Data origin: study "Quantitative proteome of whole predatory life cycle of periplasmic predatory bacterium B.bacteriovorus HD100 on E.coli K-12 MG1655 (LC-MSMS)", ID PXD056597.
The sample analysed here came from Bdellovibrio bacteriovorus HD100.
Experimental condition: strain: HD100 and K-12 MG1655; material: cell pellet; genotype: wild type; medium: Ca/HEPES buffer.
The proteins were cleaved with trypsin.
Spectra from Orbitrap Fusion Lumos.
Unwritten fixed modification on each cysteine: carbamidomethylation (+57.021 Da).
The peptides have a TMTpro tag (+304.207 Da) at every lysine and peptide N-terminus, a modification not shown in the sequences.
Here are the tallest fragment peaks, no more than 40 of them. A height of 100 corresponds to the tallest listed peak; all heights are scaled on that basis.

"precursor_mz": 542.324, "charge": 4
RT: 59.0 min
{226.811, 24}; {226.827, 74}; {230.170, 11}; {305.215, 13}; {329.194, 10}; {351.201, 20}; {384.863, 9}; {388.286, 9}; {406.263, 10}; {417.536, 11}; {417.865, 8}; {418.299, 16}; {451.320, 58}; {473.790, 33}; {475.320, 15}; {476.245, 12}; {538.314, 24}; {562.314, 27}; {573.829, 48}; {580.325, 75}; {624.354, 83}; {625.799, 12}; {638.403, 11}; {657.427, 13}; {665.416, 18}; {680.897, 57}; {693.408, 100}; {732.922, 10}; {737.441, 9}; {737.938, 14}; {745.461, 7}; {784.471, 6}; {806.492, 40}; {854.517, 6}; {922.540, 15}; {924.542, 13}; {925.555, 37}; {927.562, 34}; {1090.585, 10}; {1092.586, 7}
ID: TSSIIITAEGQKPGR 65% or TSSILITAEGQKPGR 35%
Leucine and isoleucine cannot be told apart here.
Observed mass: 2165.267 Da
Fragment annotation for the leading candidate: 693.408: b4, 624.354: y9 2+, 580.325: b3, 680.897: y10 2+, 573.829: y8 2+, 806.492: b5, 473.790: y6 2+, 562.314: b3-H2O, 538.314: y7 2+, 665.416: a4, 737.938: y11 2+ isotope, 305.215: whole tag, 406.263: b1, 329.194: y3, 737.441: y11 2+